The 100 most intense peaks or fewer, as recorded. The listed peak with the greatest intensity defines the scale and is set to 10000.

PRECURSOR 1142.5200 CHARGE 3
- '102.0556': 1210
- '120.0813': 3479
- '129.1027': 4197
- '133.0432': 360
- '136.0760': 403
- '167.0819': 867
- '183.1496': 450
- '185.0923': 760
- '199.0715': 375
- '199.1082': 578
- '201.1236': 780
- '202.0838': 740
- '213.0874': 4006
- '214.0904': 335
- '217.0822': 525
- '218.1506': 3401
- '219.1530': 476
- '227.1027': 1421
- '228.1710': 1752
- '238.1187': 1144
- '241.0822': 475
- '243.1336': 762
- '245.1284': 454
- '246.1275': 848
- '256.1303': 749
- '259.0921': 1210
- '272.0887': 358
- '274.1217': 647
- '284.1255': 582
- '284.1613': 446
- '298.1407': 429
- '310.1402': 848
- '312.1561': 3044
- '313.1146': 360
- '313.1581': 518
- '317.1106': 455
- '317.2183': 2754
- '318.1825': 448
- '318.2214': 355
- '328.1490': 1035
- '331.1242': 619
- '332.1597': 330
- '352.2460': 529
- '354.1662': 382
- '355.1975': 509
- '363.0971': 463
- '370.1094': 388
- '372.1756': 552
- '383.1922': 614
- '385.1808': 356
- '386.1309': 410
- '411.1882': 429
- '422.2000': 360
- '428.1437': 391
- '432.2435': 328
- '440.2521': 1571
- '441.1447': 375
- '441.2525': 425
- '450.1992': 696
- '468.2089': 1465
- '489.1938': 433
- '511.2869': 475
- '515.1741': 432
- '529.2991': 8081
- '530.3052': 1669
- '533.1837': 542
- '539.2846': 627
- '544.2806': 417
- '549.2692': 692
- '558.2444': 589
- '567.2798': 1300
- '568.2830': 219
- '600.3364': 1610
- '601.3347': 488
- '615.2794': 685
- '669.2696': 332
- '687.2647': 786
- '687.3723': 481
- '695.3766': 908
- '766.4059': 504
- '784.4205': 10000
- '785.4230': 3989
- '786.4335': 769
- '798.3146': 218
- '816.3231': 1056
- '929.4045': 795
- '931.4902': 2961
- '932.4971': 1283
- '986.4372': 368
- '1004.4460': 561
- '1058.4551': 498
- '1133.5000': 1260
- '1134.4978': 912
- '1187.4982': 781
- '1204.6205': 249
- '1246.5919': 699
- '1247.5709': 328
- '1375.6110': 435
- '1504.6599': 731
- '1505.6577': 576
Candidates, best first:
* IGFPETTEEELEEIASEN[Deamidated]SDC[Carbamidomethyl]IFPSAPDVKA (0.95)
Modified residues: deamidation on N18 and carbamidomethylation on C21
Bond coverage: 16 of 30
Protein's organism: Homo sapiens
Measured neutral mass: 3424.538 Da
Order not shown by the fragments: I1-F3, P4-E5, T6-E9, I14-D20, C21-I22, K30-A31
Peak labels: y8+ 784.4205, y5+ 529.2991, PD internal 213.0874, y8+ M+1 785.4230, immonium F 120.0813, y2+ 218.1506, PDV internal 312.1561, y9+ 931.4902, y3+ 317.2183, VK internal 228.1710, y5+ M+1 530.3052, y6+ 600.3364, PDVK internal 440.2521, PSAPD internal 468.2089, PE internal 227.1027, PSAPDV internal 567.2798, y9+ M+1 932.4971, b10+ 1133.5000, immonium E 102.0556, EE internal 259.0921, PSA-H2O internal 238.1187, PET internal 328.1490, b10+ M+1 1134.4978, PS-H2O internal 167.0819, PET-H2O internal 310.1402, C[Carbamidomethyl]I-CO internal 246.1275, y2-NH3+ 201.1236, y8+ M+2 786.4335, EL internal 243.1336, PS internal 185.0923, PSA internal 256.1303, b13+ 1504.6599, b11+ 1246.5919, C[Carbamidomethyl]I internal 274.1217, APDV internal 383.1922, PETTE internal 558.2444, APD internal 284.1255, PE-CO internal 199.1082, b13+ M+1 1505.6577, b9+ 1004.4460, EEL internal 372.1756, SE internal 217.0822, PDV internal M+1 313.1581, y8-H2O+ 766.4059, y6+ M+1 601.3347, y7+ 687.3723, y2+ M+1 219.1530, y5-H2O+ 511.2869, EE-H2O internal 241.0822, SDC[Carbamidomethyl] internal 363.0971, FP internal 245.1284, b3+ 318.1825, b12+ 1375.6110, PDVK internal M+1 441.2525, b5+ 544.2806, EEL-H2O internal 354.1662, SE-H2O internal 199.0715, b9-H2O+ 986.4372, immonium C(cam) 133.0432, y3+ M+1 318.2214, PD internal M+1 214.0904, FPS internal 332.1597, y4+ 432.2435, y11+ 1204.6205, PSAPDV internal M+1 568.2830

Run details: Sampled organism(s): Homo sapiens. Recorded for this sample: material: peripheral blood mononuclear cells; treatment: inflammatory stimulation; extract: cytoplasmic protein fraction; method: Q Exactive, shotgun LC-MS/MS. Tandem mass spectra were obtained by HCD.